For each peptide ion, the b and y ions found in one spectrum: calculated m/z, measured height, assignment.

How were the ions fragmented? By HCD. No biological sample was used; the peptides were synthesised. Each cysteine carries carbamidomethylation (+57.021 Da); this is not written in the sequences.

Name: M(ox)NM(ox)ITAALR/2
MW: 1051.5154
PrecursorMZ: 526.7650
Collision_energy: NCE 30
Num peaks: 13
175.119 158 y1+
262.086 297 b2+
288.203 104 y2+
359.240 155 y3+
396.226 64 y7++
409.121 231 b3+
430.277 313 y4+
453.247 90 y8++
522.205 60 b4+
531.325 999 y5+
644.409 688 y6+
791.444 308 y7+
905.487 132 y8+

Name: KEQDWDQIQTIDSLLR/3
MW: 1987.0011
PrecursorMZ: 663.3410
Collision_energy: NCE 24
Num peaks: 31
175.119 96 y1+
258.145 13 b2+
288.203 93 y2+
358.719 61 y6++
386.203 76 b3+
401.287 61 y3+
401.672 108 b6++
409.243 73 y7++
465.701 314 b7++
473.272 188 y8++
488.319 233 y4+
501.230 95 b4+
522.243 213 b8++
529.814 62 y9++
586.273 133 b9++
593.843 20 y10++
603.346 923 y5+
636.796 288 b10++
651.357 62 y11++
687.310 161 b5+
693.338 18 b11++
716.430 490 y6+
750.852 11 b12++
802.337 180 b6+
817.478 999 y7+
930.395 813 b7+
945.536 618 y8+
1043.479 325 b8+
1058.620 50 y9+
1171.538 62 b9+
1272.585 24 b10+

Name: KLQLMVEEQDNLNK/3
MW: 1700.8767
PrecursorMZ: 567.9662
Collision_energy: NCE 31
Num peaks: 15
147.113 136 y1+
261.156 350 y2+
370.245 104 b3+
374.240 107 y3+
483.329 477 b4+
488.283 198 y4+
603.310 522 y5+
614.369 999 b5+
713.438 591 b6+
721.371 33 b12++
731.368 406 y6+
842.480 281 b7+
860.411 406 y7+
989.453 268 y8+
1088.522 51 y9+

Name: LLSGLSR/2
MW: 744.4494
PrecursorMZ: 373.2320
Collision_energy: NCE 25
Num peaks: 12
175.119 17 y1+
216.632 1 y4++
227.175 130 b2+
260.148 5 y5++
262.151 15 y2+
314.207 8 b3+
316.690 5 y6++
371.229 2 b4+
375.235 13 y3+
432.257 73 y4+
519.289 999 y5+
632.373 127 y6+

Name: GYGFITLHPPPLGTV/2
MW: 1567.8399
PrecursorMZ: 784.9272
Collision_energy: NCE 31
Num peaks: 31
110.071 43 immonium H
118.086 46 y1+
219.134 104 y2+
221.092 165 b2+
276.155 24 y3+
278.114 308 b3+
389.239 5 y4+
425.182 93 b4+
486.292 77 y5+
493.758 8 b9++
538.266 33 b5+
542.285 21 b10++
583.345 192 y6+
590.811 10 b11++
639.314 22 b6+
680.398 999 y7+
726.388 8 b14++
752.398 11 b7+
817.457 81 y8+
889.457 212 b8+
930.541 37 y9+
986.509 28 b9+
1031.588 217 y10+
1083.562 23 b10+
1144.672 172 y11+
1180.615 5 b11+
1291.741 24 y12+
1293.699 73 b12+
1348.762 75 y13+
1350.720 62 b13+
1451.768 10 b14+